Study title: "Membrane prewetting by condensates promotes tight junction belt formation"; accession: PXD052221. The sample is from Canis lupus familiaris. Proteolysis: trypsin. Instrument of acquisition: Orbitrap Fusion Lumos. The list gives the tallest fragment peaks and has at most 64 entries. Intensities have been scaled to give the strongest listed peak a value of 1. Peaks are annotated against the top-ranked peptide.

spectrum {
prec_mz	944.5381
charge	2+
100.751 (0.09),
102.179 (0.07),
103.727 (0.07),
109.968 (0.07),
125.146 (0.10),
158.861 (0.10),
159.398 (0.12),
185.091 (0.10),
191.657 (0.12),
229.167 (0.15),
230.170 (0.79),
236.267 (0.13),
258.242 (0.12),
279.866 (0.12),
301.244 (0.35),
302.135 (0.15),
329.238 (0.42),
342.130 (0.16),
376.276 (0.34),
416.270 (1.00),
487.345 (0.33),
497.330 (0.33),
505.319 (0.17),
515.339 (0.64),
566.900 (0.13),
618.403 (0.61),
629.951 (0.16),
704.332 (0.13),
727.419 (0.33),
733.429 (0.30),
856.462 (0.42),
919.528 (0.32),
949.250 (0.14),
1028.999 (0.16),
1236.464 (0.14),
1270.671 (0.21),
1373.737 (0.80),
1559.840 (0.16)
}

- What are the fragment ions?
  230.170 → cleaved tag
301.244 → a(1)
302.135 → SVD internal
329.238 → b(1)
342.130 → PDE internal
376.276 → y(1)
416.270 → b(2)
487.345 → a(3)
497.330 → b(3)-H2O
505.319 → y(2)
515.339 → b(3)
618.403 → y(3)
727.419 → b(5)
733.429 → y(4)
856.462 → b(6)
919.528 → y(6)
1270.671 → b(10)
1373.737 → y(10)
1559.840 → y(12)

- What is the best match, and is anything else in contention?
  (tmt)-VSVPDEISVDLEK(tmt)
Estimated confidence: 0.99

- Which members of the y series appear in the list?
  y1, y2, y3, y4, y6, y10 and y12.